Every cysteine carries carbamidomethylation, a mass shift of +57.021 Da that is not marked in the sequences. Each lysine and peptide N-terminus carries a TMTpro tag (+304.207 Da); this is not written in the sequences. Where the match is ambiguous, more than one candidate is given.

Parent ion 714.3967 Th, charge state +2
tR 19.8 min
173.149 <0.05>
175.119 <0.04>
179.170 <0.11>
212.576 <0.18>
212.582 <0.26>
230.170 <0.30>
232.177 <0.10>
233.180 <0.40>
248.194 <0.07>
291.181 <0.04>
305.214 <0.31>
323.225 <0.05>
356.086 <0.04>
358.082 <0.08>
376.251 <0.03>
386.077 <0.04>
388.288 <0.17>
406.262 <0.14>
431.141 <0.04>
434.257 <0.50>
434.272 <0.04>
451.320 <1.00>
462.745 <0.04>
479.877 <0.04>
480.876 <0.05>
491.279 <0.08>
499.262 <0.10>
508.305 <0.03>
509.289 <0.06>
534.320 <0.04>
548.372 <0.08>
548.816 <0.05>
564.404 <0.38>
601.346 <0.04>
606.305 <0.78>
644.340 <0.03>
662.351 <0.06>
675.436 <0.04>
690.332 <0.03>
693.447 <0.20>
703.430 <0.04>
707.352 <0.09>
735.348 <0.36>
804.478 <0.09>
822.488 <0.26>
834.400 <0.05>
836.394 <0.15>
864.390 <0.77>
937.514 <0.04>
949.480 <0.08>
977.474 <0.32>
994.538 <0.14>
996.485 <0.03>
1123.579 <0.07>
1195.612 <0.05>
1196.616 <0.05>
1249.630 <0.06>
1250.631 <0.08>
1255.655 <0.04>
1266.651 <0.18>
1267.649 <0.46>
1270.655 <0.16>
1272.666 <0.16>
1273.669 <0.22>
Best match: EGDEEIK, 99%
Mods: only the fixed ones | Formula: C49[13C]14H104N10[15N]4O22 | Monoisotopic mass: 1426.7801 Da | Error: -0.9 ppm | Residues whose order the peaks leave open: none
Interpreted peaks:
451.32 y1
606.31 b3
864.39 b5
434.26 b1
564.40 y2
735.35 b4
977.47 b6
305.21 cleaved tag
822.49 y4
693.45 y3
836.39 a5
406.26 a1
994.54 y6
707.35 a4
804.48 y4-H2O
491.28 b2
949.48 a6
937.51 y5
431.14 internal GDEE
675.44 y3-H2O

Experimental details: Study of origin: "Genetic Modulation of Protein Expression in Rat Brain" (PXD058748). The sample derives from Rattus norvegicus. Digestion enzyme: trypsin. Instrument used: Orbitrap Fusion. Fragmentation used: HCD.